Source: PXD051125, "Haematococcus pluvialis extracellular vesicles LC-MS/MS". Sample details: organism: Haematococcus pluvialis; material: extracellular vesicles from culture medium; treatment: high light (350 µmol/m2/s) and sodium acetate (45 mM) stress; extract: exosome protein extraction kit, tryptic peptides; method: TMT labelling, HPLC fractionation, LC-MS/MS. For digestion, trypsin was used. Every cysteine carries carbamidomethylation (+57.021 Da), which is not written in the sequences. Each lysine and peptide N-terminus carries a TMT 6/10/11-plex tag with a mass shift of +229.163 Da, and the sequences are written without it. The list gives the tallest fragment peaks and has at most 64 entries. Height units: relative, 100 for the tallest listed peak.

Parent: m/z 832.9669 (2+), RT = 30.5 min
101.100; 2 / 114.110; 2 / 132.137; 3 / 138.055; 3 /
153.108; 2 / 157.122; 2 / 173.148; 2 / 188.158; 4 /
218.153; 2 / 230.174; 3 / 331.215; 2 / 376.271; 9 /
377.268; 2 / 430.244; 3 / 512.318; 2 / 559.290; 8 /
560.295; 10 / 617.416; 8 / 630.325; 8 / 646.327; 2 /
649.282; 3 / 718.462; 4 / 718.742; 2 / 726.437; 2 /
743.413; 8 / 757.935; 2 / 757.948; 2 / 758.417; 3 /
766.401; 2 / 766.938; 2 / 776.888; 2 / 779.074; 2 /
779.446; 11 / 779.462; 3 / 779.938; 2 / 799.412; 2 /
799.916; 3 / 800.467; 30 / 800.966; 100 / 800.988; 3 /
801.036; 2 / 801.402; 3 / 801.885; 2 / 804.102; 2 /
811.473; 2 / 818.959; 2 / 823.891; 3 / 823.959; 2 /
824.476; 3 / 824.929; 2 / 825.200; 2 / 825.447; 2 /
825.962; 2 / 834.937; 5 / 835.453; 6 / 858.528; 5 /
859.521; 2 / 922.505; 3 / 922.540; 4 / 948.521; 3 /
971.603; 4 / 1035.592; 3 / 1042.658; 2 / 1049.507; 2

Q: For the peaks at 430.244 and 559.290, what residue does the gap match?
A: Observed 129.046, residue mass 129.043, matched to glutamate (E).

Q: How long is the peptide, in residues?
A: The peptide is 11 residues long.

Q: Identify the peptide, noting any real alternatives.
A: EAEALGM(ox)TQLK 99%

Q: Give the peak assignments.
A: 331.215 (a1); 376.271 (y1); 430.244 (b2); 559.290 (b3); 617.416 (y3); 630.325 (b4); 718.462 (y4); 743.413 (b5); 800.966 (prec-CH4SO++); 823.959 (prec-H2O++); 922.540 (y6); 971.603 (y7-CH4SO); 1035.592 (y7)

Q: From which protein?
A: phosphoserine transaminase (HaLaN_24757, A0A699ZV99, Haematococcus lacustris), residues 94 to 104.